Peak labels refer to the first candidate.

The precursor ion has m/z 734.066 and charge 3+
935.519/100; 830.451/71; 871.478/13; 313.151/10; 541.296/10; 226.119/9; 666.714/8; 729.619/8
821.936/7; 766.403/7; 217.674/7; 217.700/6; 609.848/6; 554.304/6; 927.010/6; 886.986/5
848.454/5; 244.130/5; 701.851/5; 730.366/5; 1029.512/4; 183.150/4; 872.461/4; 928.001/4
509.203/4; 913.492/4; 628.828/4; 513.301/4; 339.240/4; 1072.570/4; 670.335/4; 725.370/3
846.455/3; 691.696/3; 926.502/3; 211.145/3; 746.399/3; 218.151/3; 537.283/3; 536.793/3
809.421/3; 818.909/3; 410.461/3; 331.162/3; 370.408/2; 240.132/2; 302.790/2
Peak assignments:
  183.150 internal-PI-CO
  211.145 internal-PI
  226.119 internal-PAG
  244.130 internal-DK
  313.151 b3-H2O+
  331.162 b3+
  339.240 internal-KPI
  513.301 a5+
  541.296 b5+
  554.304 internal-PAGTAR
  666.714 y19+++
  746.399 y14++
  766.403 b8+
  821.936 y16-NH3++
  830.451 y16++
  886.986 y17++
  926.502 y18-H2O++
  927.010 y18-NH3++
  935.519 y18++
Interpretation: SDKPIPAGTARPNTFLRGSSK
ID confidence: fairly confident
Modified residues: none
Share of listed intensity explained: 69%
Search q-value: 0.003
From protein: Eukaryotic translation initiation factor 4 gamma 3 (Eif4g3, Q80XI3)
Position in protein: 1132-1152
Taxon: Mus musculus
Measured neutral mass: 2199.176 Da
Order not shown by the fragments: S1-D2, P6-A7, T9-K21

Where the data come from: The specimen is from Mus musculus. Sample details: strain: NRAS-mutated mouse melanoma cells; material: cultured melanoma cells; medium: HAM F-12 with 10% fetal bovine serum; extract: anti-ARAF immunoprecipitation, on-bead tryptic digest. Proteins were subjected to digestion with trypsin. Spectra were recorded on Q Exactive HF-X using HCD fragmentation.